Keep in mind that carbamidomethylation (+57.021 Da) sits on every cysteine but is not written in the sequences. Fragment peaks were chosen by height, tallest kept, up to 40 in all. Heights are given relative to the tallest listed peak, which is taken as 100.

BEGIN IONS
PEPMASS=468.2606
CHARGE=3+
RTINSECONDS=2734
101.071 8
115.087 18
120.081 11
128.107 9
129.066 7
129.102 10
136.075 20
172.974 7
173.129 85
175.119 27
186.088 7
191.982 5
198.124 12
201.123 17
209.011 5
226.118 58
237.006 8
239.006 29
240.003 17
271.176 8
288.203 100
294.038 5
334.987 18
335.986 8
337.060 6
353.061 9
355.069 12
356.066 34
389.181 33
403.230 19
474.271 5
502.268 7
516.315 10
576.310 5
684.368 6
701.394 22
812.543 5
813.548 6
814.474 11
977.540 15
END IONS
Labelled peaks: imm Q (101.071), imm Y (136.075), a2 (173.129), y1 (175.119), internal GQ (186.088), internal PQ-28 (198.124), b2 (201.123), internal PQ (226.118), y2-17 (271.176), y2 (288.203), internal PQY (389.181), y3 (403.230), internal IPQY (502.268), y4 (516.315), b6-18 (684.368), y6 (701.394), y7 (814.474), y8 (977.540)
Match: SIPQYLGQLDIR
Assignment confidence: 0.99
Other contenders: none found
Precursor error: -1.2 ppm; Explained intensity: 66%; Bond coverage: 8 of 11; Organism: Homo sapiens

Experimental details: Species: Homo sapiens. Sample conditions: material: ejaculated spermatozoa. Protein digestion was performed with trypsin. The method of fragmentation was HCD.